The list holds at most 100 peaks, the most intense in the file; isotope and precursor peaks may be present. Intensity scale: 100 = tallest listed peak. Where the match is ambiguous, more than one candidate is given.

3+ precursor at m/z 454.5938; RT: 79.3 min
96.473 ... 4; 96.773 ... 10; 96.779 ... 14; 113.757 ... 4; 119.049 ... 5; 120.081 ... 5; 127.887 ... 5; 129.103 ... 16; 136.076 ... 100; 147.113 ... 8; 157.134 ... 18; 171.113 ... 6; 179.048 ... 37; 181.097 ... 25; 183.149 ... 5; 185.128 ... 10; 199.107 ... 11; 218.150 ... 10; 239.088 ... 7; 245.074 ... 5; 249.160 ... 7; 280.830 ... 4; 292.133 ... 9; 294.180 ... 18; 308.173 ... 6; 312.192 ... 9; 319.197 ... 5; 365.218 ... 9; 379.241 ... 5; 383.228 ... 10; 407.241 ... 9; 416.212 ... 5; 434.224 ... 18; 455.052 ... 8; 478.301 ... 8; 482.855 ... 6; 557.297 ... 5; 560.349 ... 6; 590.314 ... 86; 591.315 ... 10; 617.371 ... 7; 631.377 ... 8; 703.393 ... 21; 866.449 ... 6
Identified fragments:
- y1-H2O, 129.103
- Y immonium, 136.076
- y1, 147.113
- a2, 157.134
- int. LG, 171.113
- int. PT-H2O, 181.097
- b2, 185.128
- int. PT, 199.107
- y2, 218.150
- int. PTI-H2O, 294.180
- int. PTI, 312.192
- y3, 319.197
- b4-H2O, 365.218
- b4, 383.228
- y4-H2O, 416.212
- y4, 434.224
- b5-H2O, 478.301
- y6, 590.314
- y6 M+1, 591.315
- y7, 703.393
Ranking:
* IAPTIYLGVDTAK, 99%
Theoretical neutral mass: 1360.7602 Da | Mass error: -0.5 ppm | Intensity explained: 68% | Bonds covered: 8 of 12 | Taxon: Bacillus subtilis | Order not shown by the fragments: I1-A2, P3-T4, I5-Y6, G8-V9

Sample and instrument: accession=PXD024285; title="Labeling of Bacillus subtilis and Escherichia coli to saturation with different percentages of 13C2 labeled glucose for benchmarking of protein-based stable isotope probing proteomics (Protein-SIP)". Species in the dataset: Escherichia coli and Bacillus subtilis subsp. subtilis 6051-HGW. Sample conditions: strain: ATCC 6051; material: cells; medium: Bacillus minimal medium with glucose; treatment: glucose-2-13C labeling; dose: 0% 13C2 glucose (natural abundance). Digested with trypsin. Run on Q Exactive Plus, fragmented with HCD.